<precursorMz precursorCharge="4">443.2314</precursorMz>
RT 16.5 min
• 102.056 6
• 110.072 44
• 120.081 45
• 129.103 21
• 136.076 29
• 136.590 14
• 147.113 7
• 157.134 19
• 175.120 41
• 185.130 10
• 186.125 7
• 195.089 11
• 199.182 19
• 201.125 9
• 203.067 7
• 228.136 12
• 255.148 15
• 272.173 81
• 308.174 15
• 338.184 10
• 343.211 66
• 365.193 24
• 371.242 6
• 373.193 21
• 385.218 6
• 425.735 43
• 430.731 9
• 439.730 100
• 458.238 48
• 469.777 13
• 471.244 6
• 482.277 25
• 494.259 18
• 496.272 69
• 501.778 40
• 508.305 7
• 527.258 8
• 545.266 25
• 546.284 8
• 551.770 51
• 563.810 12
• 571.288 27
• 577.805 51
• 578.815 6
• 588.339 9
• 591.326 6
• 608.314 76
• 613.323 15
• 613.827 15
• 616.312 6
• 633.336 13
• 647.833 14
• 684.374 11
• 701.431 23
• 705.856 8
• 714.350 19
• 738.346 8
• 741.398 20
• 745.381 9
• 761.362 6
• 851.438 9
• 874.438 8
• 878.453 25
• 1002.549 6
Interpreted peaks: 439.730: b8^2; 272.173: y2; 496.272: b9^2; 343.211: y3; 577.805: b10^2; 458.238: y4; 110.072: Imm-H; 175.120: y1; 136.076: Imm-Y; 571.288: b5; 545.266: y5; 878.453: b8; 365.193: internal GIGH; 741.398: b7; 714.350: b13^2; 308.174: internal IGH; 613.827: b11^2+i; 613.323: b11^2; 255.148: y2-17; 647.833: b12-18^2; 136.590: y2^2; 228.136: internal GIG; 195.089: internal GH; 684.374: b6; 874.438: y8-18; 527.258: y5-18; 203.067: internal SD; 761.362: y7-18; 616.312: y6; 102.056: Imm-E; 385.218: b3
Putative peptide: LRDEGIGHLYASDAPR [99%]
Modifications: none; Elemental formula: C76H120N24O25; Precursor mass error: +6.1 ppm; Matched intensity: 59%; Backbone bonds with an ion: 12 of 15; Protein: Histidine phosphatase superfamily (DEACI_1927, A0A8S0VWV4); Protein positions: 79-94; Organism: Acididesulfobacillus acetoxydans; Measured neutral mass: 1768.896 Da

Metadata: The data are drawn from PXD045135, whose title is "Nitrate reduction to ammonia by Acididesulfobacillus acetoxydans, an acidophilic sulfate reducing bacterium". The biological source of the sample is Acididesulfobacillus acetoxydans. Sample conditions: strain: DSM 29876; material: cells; medium: anoxic basal medium with glycerol and yeast extract; time: mid-exponential phase; treatment: nitrate as electron acceptor (20 mM nitrate). Protein cleavage by trypsin. How were the spectra acquired? On Orbitrap Exploris 480, using HCD.